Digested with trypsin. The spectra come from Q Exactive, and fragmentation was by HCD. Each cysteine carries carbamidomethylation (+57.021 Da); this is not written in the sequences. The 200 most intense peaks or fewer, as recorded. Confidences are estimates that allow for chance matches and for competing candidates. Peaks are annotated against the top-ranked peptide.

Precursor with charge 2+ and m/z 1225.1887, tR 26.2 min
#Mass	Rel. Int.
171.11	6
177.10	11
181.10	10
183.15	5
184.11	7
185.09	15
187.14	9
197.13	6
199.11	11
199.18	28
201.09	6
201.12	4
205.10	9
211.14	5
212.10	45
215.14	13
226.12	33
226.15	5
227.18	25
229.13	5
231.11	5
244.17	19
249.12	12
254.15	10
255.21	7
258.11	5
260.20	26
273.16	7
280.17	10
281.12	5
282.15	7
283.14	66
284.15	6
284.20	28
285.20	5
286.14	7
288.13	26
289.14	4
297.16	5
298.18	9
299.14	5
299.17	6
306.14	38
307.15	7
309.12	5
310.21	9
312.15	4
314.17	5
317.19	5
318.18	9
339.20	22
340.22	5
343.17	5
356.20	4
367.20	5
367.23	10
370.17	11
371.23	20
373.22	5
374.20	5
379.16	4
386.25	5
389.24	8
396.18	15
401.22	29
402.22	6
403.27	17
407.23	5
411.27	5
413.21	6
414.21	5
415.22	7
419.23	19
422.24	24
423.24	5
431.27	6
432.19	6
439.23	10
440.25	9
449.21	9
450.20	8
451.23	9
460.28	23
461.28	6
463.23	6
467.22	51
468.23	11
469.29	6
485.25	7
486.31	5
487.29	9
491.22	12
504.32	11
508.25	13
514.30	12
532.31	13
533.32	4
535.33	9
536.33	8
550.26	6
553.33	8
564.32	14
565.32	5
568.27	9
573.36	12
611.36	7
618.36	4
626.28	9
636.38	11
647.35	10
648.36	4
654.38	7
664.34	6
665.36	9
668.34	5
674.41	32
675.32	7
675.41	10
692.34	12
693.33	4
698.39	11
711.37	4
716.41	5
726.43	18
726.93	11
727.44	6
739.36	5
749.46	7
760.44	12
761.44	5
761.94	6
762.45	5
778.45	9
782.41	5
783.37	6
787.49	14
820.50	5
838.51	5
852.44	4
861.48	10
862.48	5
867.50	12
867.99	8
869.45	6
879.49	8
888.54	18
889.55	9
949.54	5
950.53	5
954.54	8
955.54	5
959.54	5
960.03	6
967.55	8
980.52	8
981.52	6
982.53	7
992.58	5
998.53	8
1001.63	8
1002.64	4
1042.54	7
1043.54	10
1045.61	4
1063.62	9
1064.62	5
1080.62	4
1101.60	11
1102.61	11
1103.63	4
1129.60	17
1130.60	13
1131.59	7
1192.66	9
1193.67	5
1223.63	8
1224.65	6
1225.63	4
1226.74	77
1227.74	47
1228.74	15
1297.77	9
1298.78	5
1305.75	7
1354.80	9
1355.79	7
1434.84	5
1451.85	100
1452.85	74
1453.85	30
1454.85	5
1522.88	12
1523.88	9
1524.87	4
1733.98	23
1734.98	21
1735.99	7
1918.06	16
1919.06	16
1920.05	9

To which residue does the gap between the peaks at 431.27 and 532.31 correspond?
The gap is 101.04, which matches threonine (T), residue mass 101.05.

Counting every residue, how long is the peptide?
Residues: 24.

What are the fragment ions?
{"260.20": "y2+ +LK", "389.24": "y3+ +E", "460.28": "y4+ +A", "573.36": "y5+ +L", "674.41": "y6+ +T", "787.49": "y7+ +I", "888.54": "y8+ +T", "1001.63": "y9+ +L", "1297.77": "y12+ +APQ", "1354.80": "y13+ +G", "1451.85": "y14+ +P", "726.43": "y14++", "1522.88": "y15+ +A", "761.94": "y15++", "1733.98": "y17+ +PN", "867.50": "y17++", "1918.06": "y19+ +PS", "959.54": "y19++", "227.18": "b2+ +LL", "284.20": "b3+ +G", "431.27": "b4+ +F", "532.31": "b5+ +T", "716.41": "b7+ +PS", "998.53": "b10+ +PNA", "371.23": "y3-H2O+", "950.53": "y19-H2O++", "514.30": "b5-H2O+", "611.36": "b6-H2O+", "698.39": "b7-H2O+", "980.52": "b10-H2O+", "199.18": "a2+", "403.27": "a4+", "504.32": "a5+", "226.12": "internal APG", "281.12": "internal SPN-H2O", "282.15": "internal PSP", "283.14": "internal PNA", "286.14": "internal TPS", "288.13": "internal GFT-H2O", "297.16": "internal APQ", "299.14": "internal SPN", "306.14": "internal GFT", "318.18": "internal LGF", "339.20": "internal PQL", "370.17": "internal SPNA", "415.22": "internal TLAE", "419.23": "internal LGFT", "440.25": "internal PQLT", "451.23": "internal PGAPQ", "467.22": "internal PSPNA", "508.25": "internal PNAPGA", "553.33": "internal PQLTI", "564.32": "internal PGAPQL", "654.38": "internal PQLTIT", "284.15": "internal PNA isotope", "285.20": "b3+ isotope", "289.14": "internal GFT-H2O isotope", "307.15": "internal GFT isotope", "461.28": "y4+ isotope", "468.23": "internal PSPNA isotope", "533.32": "b5+ isotope", "565.32": "internal PGAPQL isotope", "675.41": "y6+ isotope", "726.93": "y14++ isotope", "762.45": "y15++ isotope", "867.99": "y17++ isotope", "889.55": "y8+ isotope", "960.03": "y19++ isotope", "981.52": "b10-H2O+ isotope", "982.53": "b10-H2O+ 2nd isotope", "1298.78": "y12+ isotope", "1452.85": "y14+ isotope", "1453.85": "y14+ 2nd isotope", "1454.85": "y14+ 3rd isotope", "1523.88": "y15+ isotope", "1734.98": "y17+ isotope", "1735.99": "y17+ 2nd isotope", "1919.06": "y19+ isotope", "1920.05": "y19+ 2nd isotope"}

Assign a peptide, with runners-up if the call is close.
LLGFTPSPNAPGAPQLTITLAELK
Confidence: firm, 99%

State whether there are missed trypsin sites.
None present.